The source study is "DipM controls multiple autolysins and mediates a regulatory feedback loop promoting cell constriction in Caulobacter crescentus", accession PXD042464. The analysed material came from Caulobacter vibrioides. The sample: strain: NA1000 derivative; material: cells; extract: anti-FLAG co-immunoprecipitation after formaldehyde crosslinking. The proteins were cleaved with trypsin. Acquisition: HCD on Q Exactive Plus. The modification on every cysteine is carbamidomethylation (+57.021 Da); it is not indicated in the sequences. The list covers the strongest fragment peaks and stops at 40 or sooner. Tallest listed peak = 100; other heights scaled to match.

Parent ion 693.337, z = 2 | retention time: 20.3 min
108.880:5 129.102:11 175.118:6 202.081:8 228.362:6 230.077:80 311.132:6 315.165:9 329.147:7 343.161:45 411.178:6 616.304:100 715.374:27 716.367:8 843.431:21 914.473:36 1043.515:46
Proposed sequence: NDIEAQVPEGTGR
Posterior probability: 0.99
Not ruled out: none close
Mods: none
Molecular formula: C56H92N18O23
Share of listed intensity explained: 90%
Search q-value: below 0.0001
From protein: precorrin-2 dehydrogenase (CCNA_00024, A0A0H3C2J6)
Taxon: Caulobacter vibrioides
Measured neutral mass: 1384.659 Da
Assigned peaks: y6 = 616.304; b2 = 230.077; y10 = 1043.515; b3 = 343.161; y9 = 914.473; y7 = 715.374; y8 = 843.431; a3 = 315.165; a2 = 202.081; int EAQ = 329.147; y1 = 175.118